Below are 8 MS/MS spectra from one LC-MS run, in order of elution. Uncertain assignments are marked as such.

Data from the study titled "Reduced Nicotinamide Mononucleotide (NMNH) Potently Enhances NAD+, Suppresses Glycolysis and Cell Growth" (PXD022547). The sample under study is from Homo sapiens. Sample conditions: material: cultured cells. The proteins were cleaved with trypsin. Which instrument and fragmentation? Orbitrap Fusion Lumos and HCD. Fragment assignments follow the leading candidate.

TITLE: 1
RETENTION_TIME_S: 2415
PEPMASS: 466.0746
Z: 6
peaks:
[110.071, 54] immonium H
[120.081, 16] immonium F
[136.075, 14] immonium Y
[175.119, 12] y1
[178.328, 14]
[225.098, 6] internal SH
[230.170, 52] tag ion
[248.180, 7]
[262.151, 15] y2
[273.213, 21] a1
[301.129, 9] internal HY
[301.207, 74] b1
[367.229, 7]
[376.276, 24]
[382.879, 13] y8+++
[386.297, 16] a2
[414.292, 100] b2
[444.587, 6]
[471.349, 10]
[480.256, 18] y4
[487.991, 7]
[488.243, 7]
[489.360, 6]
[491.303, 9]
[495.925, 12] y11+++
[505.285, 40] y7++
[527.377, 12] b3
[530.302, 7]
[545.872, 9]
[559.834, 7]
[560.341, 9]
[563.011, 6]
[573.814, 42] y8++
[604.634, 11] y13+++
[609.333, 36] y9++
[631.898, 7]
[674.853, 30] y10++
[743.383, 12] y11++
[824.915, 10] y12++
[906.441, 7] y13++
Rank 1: (+229.16)-ALLNN(+0.98)SHYYHMAHGK(+229.16)DFASR (about even); else (+229.16)-ALLN(+0.98)NSHYYHMAHGK(+229.16)DFASR (less likely)

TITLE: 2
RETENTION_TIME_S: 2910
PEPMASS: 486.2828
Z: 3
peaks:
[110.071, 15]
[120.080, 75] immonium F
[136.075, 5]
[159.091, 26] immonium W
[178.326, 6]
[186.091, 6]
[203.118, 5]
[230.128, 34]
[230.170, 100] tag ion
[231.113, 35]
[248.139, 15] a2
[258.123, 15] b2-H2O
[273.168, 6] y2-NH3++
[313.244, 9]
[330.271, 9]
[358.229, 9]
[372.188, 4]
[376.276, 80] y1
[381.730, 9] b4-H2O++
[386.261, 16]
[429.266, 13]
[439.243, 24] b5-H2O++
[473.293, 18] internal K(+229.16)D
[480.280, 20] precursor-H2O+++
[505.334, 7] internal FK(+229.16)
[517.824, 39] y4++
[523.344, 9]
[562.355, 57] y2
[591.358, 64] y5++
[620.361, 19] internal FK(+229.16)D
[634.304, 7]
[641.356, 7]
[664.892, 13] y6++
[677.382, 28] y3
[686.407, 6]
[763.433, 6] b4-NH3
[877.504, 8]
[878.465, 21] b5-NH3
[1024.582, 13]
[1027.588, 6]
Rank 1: QFFK(+229.16)DWK(+229.16) (almost certain)

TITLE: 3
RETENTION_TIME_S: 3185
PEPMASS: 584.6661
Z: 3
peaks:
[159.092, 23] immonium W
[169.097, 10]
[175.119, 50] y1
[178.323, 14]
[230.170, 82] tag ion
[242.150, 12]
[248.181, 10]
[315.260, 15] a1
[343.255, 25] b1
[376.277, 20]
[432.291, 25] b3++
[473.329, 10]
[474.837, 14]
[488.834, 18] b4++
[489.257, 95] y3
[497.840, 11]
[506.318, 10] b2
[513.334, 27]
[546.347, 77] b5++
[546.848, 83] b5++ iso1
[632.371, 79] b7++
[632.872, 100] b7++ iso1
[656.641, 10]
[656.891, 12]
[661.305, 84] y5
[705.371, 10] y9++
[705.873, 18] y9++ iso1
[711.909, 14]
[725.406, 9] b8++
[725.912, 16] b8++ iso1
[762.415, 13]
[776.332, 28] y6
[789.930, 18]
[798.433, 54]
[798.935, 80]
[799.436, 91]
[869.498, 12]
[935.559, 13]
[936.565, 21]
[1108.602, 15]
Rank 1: (+229.16)-LYK(+229.16)IN(+0.98)GDWQR (almost certain)

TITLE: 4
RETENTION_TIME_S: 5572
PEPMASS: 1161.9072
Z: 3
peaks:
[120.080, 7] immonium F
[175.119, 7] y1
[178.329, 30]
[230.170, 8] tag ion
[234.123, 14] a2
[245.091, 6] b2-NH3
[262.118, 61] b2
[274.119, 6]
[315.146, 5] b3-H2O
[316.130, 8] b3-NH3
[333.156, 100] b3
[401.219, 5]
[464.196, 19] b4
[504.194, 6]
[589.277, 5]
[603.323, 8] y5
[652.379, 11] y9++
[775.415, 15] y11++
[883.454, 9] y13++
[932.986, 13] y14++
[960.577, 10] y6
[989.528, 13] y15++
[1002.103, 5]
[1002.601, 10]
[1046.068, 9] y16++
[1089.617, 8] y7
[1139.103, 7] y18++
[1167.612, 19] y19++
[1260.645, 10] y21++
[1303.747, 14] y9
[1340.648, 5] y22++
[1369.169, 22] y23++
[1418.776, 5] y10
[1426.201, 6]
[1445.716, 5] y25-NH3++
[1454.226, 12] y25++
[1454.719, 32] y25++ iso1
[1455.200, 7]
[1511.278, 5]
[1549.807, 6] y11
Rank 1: NFAMIGLGC(+57.02)GEGGEIIVTDMDTIEK(+229.16)SNLNR (almost certain)

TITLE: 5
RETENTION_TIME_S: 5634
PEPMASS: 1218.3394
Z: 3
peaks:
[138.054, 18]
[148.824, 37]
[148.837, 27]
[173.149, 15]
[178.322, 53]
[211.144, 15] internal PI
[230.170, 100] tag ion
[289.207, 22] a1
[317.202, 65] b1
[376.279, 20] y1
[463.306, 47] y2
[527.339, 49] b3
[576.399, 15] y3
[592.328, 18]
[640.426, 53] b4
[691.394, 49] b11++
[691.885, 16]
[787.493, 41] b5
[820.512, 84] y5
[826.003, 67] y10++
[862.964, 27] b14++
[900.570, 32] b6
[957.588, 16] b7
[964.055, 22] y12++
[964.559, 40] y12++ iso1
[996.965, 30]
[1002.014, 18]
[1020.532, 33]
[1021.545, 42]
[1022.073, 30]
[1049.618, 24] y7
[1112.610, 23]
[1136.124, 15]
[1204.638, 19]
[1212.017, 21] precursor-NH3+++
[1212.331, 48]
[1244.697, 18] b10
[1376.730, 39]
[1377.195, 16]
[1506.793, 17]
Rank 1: (+229.16)-SPIIFIGTGEHIDDFEPFK(+229.16)TQPFISK(+229.16) as its M+2 isotope (almost certain)

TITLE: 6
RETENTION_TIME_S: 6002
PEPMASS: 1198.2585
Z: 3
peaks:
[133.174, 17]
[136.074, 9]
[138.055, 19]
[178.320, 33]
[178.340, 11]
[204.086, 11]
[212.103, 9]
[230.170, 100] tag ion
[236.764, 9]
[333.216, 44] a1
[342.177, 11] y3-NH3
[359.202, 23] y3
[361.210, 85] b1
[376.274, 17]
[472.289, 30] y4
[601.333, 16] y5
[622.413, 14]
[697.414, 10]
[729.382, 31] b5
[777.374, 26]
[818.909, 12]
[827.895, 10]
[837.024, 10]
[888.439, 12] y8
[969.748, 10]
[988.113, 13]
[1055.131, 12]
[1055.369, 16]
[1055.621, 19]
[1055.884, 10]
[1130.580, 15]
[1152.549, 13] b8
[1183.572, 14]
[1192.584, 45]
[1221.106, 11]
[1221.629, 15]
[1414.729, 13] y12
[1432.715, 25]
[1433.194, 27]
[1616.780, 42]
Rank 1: (+229.16)-MPVGDFFEERDTPEGLQWVQLSAEEIPSR as its M+1 isotope (highly likely)

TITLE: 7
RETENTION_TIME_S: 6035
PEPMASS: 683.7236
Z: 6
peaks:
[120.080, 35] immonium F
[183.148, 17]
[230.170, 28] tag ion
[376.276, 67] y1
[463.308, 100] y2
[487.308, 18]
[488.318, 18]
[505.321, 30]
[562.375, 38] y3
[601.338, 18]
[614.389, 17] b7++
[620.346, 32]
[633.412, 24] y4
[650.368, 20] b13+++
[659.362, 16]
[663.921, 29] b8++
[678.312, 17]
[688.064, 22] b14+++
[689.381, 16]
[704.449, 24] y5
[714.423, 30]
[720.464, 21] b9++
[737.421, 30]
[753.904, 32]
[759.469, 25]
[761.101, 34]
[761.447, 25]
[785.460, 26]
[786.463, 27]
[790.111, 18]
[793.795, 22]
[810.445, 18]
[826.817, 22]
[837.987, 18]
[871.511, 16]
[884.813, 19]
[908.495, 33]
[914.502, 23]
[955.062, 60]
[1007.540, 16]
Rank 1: (+229.16)-VLK(+229.16)EVEAVIPDHC(+57.02)IFASNTSALPISEIAAVSK(+229.16) as its M+1 isotope (highly likely)

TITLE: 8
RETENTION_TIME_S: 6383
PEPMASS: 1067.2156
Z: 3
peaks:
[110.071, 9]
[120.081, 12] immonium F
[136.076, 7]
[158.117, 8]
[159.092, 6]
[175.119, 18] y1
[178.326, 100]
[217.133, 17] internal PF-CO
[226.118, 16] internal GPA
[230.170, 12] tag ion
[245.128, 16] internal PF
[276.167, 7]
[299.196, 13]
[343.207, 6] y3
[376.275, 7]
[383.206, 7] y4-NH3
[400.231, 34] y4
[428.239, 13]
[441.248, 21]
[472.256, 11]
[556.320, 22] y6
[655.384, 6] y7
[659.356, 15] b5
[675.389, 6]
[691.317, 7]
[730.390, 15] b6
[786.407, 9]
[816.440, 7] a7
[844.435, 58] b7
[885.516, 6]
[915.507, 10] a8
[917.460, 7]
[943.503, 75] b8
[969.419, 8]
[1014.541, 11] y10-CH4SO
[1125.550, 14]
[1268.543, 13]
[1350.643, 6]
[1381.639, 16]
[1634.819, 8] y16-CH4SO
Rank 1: (+229.16)-ATAGEANVPFITVSGSEFLEM(+15.99)FVGVGPAR as its M+1 isotope (highly likely)